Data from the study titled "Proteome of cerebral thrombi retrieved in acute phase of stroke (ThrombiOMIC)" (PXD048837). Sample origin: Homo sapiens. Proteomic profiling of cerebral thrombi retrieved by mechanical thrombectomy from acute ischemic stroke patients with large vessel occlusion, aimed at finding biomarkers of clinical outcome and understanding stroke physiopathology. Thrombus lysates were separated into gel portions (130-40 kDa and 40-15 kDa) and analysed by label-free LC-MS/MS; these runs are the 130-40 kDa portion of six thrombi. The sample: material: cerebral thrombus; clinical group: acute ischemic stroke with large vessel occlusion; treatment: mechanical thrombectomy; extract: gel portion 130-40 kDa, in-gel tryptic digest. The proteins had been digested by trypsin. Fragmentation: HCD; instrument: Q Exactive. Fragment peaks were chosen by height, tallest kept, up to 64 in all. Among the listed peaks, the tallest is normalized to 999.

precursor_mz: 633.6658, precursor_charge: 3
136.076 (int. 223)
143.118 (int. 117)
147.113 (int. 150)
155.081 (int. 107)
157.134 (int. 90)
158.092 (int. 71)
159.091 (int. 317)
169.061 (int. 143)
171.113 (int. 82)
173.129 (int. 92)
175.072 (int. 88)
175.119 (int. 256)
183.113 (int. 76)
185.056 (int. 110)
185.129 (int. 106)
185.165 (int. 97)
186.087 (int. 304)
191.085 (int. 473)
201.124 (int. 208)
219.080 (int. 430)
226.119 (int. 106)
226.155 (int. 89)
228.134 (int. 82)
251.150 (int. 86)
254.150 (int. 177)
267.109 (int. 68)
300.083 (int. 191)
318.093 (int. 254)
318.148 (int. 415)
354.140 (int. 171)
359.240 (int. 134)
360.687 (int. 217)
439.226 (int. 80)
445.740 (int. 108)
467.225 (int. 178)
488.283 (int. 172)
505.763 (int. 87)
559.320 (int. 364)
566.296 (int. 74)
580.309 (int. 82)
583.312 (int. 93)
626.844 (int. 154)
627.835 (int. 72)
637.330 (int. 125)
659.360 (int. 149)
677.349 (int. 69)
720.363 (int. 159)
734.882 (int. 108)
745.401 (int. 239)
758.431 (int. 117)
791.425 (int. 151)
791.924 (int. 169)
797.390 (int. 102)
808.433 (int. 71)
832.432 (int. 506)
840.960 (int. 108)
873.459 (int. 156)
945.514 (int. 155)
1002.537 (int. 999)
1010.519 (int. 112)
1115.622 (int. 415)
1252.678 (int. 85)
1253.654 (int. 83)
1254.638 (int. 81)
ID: M[+15.9949]AVISEHLGLSWAELAR
Confidence: very high
Competing matches: n/a
Elemental formula: C84H135N23O25S
Calculated mass: 1897.9720 Da
Precursor error: +1.9 ppm
Explained intensity: 68%
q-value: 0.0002
From protein: Ankyrin-1 (ANK1, P16157)
Species: Homo sapiens
Residues whose order the peaks leave open: M1-A2, S5-E6, L15-A16
Identified fragments:
143.118 → AV-28 internal
155.081 → b_2-64
157.134 → LA-28 internal
158.092 → y_1-17
159.091 → immonium W
171.113 → AV internal
173.129 → IS-28 internal
175.119 → y_1
183.113 → IS-18 internal
185.129 → LA internal
191.085 → a_2
201.124 → IS internal
219.080 → b_2
251.150 → HL internal
254.150 → b_3-64
267.109 → EH internal
318.148 → b_3
354.140 → SEH internal
359.240 → y_3
467.225 → ISEH internal
488.283 → y_4
559.320 → y_5
583.312 → b_6-64
626.844 → y_11(2+)
720.363 → b_7-64
734.882 → y_13(2+)
745.401 → y_6
791.425 → y_14(2+)
791.924 → y_14(2+) isotope
832.432 → y_7
840.960 → y_15(2+)
945.514 → y_8
1002.537 → y_9
1115.622 → y_10
1252.678 → y_11